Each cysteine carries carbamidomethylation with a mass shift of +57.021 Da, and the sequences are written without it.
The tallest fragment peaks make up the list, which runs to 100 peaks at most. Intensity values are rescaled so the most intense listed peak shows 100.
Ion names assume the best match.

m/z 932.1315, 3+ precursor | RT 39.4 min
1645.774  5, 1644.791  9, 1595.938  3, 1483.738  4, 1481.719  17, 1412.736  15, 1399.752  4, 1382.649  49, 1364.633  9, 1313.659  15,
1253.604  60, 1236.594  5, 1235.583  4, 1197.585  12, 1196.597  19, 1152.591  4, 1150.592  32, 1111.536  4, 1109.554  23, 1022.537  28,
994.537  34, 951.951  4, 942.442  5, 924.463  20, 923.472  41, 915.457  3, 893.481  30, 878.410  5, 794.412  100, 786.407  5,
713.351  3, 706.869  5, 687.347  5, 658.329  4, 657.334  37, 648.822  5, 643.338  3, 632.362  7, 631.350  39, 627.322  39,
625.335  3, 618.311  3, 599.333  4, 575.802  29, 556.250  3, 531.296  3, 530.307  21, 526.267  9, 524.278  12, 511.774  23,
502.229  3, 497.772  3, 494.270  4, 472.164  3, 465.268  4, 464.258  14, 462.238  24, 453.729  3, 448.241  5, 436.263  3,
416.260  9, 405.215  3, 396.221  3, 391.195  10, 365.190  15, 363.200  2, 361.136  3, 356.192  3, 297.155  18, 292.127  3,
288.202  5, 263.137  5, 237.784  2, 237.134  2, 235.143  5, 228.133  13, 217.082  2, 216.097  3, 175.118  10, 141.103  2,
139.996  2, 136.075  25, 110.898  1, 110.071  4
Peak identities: 110.071 Imm-H | 136.075 Imm-Y | 175.118 y1 | 216.097 int(TN) | 217.082 int(DT) | 228.133 b2 | 235.143 int(VY-CO) | 237.134 int(HV) | 263.137 int(VY) | 288.202 y2 | 292.127 int(QY) | 297.155 int(PAQ) | 356.192 int(QVQ) | 361.136 int(GSDT) | 365.190 b3 | 391.195 int(VQY) | 396.221 int(PAQV) | 416.260 y4 | 436.263 a4 | 453.729 b8-NH3^2 | 462.238 b8^2 | 464.258 b4 | 497.772 y9^2 | 511.774 b9^2 | 524.278 int(PAQVQ) | 530.307 y5 | 575.802 b10^2 | 599.333 a5 | 627.322 b5 | 631.350 y6 | 648.822 b11-NH3^2 | 657.334 b11^2 | 687.347 int(PAQVQY) | 706.869 b12^2 | 794.412 y7 | 878.410 y16-NH3^2 | 893.481 y8 | 923.472 b8 | 942.442 b17-H2O^2 | 994.537 y9 | 1022.537 b9 | 1109.554 y10 | 1150.592 b10 | 1196.597 y11 | 1235.583 y12-H2O | 1236.594 y12-NH3 | 1253.604 y12 | 1313.659 b11 | 1364.633 y13-H2O | 1382.649 y13 | 1412.736 b12 | 1481.719 y14 | 1644.791 y15
Candidate: VQHVYPAQVQYVEGSDTVYTNGAIR
Est. probability: 99%
Not ruled out: none close
Modifications: none
Molecular formula: C124H188N34O40
Explained intensity: 87%
Taxon: Homo sapiens
Residues the ladder does not order: V1-Q2, P6-Q8, G22-A23

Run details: Organism of origin: Homo sapiens. Fragmentation was carried out by HCD.